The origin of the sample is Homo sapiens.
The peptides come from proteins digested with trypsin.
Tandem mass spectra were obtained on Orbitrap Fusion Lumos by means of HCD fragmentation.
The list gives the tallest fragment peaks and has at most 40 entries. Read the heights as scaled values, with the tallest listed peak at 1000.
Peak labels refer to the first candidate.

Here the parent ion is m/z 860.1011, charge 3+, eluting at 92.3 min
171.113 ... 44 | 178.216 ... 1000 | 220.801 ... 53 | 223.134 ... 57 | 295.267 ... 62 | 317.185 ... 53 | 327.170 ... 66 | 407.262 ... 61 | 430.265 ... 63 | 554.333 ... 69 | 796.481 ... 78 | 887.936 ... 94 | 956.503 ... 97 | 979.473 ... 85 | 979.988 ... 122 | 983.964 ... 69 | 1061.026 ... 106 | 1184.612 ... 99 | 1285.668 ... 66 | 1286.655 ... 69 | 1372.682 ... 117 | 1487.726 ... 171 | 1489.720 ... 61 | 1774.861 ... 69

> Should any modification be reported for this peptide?
Yes. To be listed: carbamidomethylation on C17 and a diglycine remnant of ubiquitin on K18.

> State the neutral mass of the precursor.
Subtract 1.00728 from the m/z and multiply the result by 3: 2577.281 Da.

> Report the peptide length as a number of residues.
22 residues long.

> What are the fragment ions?
* 407.262 = y3 +FLK
* 554.333 = y4 +F
* 796.481 = y5 +K(gg)
* 956.503 = y6 +C(cam)
* 1184.612 = y8 +DI
* 1285.668 = y9 +T
* 1372.682 = y10 +S
* 1487.726 = y11 +D
* 979.473 = y16^2
* 1061.026 = y17^2 +Y
* 171.113 = b2 +IG
* 327.170 = b4-H2O

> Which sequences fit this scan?
  IGSSLYALGTQDSTDIC(cam)K(gg)FFLK, 0.99